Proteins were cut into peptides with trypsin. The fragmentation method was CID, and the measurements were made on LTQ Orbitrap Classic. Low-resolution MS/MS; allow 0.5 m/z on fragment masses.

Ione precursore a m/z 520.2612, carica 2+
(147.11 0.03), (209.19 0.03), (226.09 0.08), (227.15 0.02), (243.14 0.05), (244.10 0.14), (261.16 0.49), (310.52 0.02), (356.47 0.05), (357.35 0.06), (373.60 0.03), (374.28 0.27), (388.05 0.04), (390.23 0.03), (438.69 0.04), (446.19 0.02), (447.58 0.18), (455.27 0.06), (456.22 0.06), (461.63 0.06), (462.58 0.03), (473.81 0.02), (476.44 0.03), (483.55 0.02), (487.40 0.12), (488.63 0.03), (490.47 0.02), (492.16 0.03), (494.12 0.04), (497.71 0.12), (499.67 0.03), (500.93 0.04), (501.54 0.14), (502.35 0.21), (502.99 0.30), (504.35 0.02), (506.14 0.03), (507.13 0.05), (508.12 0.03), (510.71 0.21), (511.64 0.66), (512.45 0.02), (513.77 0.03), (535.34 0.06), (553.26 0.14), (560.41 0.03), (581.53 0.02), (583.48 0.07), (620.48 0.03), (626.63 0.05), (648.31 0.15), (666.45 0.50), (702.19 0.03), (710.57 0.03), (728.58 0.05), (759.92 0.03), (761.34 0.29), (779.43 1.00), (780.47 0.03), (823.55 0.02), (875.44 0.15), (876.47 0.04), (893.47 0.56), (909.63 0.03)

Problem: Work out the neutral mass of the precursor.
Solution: Take the m/z, subtract 1.00728, multiply what remains by 2, and you get 1038.508 Da.

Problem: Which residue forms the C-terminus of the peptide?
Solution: Glutamine [Q].

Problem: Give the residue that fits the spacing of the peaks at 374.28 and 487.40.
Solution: Gap of 113.12 observed, consistent with residue mass 113.08 for leucine or isoleucine (L/I).

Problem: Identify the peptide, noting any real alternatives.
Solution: EHASQILNQ
Confidence in the match: firm, 99%

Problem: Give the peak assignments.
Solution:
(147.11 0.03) [y1], (209.19 0.03) [?], (226.09 0.08) [?], (227.15 0.02) [?], (243.14 0.05) [y2-H2O], (244.10 0.14) [y2-NH3], (261.16 0.49) [y2], (310.52 0.02) [?], (356.47 0.05) [?], (357.35 0.06) [?], (373.60 0.03) [?], (374.28 0.27) [y3], (388.05 0.04) [?], (390.23 0.03) [?], (438.69 0.04) [?], (446.19 0.02) [?], (447.58 0.18) [?], (455.27 0.06) [?], (456.22 0.06) [?], (461.63 0.06) [?], (462.58 0.03) [?], (473.81 0.02) [?], (476.44 0.03) [?], (483.55 0.02) [?], (487.40 0.12) [y4], (488.63 0.03) [?], (490.47 0.02) [?], (492.16 0.03) [?], (494.12 0.04) [?], (497.71 0.12) [?], (499.67 0.03) [?], (500.93 0.04) [?], (501.54 0.14) [?], (502.35 0.21) [?], (502.99 0.30) [?], (504.35 0.02) [?], (506.14 0.03) [?], (507.13 0.05) [?], (508.12 0.03) [?], (510.71 0.21) [?], (511.64 0.66) [prec-H2O^2], (512.45 0.02) [?], (513.77 0.03) [?], (535.34 0.06) [b5-H2O], (553.26 0.14) [b5], (560.41 0.03) [?], (581.53 0.02) [?], (583.48 0.07) [?], (620.48 0.03) [?], (626.63 0.05) [?], (648.31 0.15) [b6-H2O], (666.45 0.50) [b6], (702.19 0.03) [?], (710.57 0.03) [?], (728.58 0.05) [?], (759.92 0.03) [?], (761.34 0.29) [b7-H2O], (779.43 1.00) [b7], (780.47 0.03) [b7 M+1], (823.55 0.02) [?], (875.44 0.15) [b8-H2O], (876.47 0.04) [?], (893.47 0.56) [b8], (909.63 0.03) [?]

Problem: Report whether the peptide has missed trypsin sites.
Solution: Count: 0.